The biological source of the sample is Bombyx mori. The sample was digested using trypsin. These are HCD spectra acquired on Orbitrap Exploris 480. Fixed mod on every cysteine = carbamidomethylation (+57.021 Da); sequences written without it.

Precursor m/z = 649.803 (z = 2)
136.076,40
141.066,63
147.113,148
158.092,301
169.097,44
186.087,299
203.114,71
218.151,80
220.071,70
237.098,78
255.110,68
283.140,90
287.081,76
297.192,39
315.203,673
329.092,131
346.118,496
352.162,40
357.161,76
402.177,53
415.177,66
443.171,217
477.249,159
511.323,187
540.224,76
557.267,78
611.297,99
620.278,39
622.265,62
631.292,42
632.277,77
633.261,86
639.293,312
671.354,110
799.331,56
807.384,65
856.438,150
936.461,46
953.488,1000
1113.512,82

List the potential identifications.
NACPGQCPVPAK (prob. 99%)

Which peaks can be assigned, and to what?
147.113 -> y1, 218.151 -> y2, 315.203 -> y3, 511.323 -> y5, 671.354 -> y6, 856.438 -> y8, 953.488 -> y9, 477.249 -> y9^2, 1113.512 -> y10, 557.267 -> y10^2, 186.087 -> b2, 346.118 -> b3, 443.171 -> b4, 297.192 -> y3-H2O, 936.461 -> y9-NH3, 329.092 -> b3-NH3, 158.092 -> a2, 415.177 -> a4, 169.097 -> internal PA, 283.140 -> internal PGQ, 357.161 -> internal CPV, 540.224 -> internal PGQCP, 639.293 -> internal PGQCPV

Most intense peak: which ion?
m/z 953.488 is assigned as y9, that is, the last 9 residues (PGQCPVPAK), charge 1+.